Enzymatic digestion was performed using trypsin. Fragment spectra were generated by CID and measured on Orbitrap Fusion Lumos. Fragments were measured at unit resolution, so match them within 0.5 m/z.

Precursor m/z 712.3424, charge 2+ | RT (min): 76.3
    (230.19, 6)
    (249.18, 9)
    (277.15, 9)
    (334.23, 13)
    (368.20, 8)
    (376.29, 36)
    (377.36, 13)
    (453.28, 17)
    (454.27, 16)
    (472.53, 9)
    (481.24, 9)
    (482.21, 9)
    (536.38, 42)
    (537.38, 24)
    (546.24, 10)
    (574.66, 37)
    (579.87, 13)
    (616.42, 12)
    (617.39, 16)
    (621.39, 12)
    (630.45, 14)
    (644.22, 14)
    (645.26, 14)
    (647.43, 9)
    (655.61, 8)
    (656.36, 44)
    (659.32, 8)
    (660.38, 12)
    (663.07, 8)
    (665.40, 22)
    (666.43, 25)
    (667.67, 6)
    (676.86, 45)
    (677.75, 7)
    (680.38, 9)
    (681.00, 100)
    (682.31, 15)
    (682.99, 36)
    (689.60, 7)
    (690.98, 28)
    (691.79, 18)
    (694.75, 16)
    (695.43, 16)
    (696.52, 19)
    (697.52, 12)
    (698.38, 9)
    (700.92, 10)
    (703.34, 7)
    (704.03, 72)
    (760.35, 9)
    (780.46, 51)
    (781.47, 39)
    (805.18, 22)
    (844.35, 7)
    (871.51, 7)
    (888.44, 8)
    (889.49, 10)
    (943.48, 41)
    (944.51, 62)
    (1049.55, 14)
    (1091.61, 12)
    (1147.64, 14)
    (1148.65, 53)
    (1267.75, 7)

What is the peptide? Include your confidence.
{"IYGFYDEC[+57.0215]K[+229.1629]": 0.99}

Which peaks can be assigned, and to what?
376.29,y1
536.38,y2
665.40,y3
780.46,y4
943.48,y5
472.53,y5^2
1147.64,y7
574.66,y7^2
277.15,b2
334.23,b3
481.24,b4
644.22,b5
888.44,b7
249.18,a2
453.28,a4
703.34,parent-18^2
377.36,y1 13C

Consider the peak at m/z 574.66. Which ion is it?
m/z 574.66, ion y7^2, the last 7 residues (GFYDECK), charge 2+.

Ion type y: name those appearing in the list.
y1, y2, y3, y4, y5 and y7.

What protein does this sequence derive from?
Serine/threonine-protein phosphatase PP1-alpha catalytic subunit (PPP1CA, P62136), residues 133 to 141 (not unique: other genes encoding it, 2).

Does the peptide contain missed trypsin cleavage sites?
No.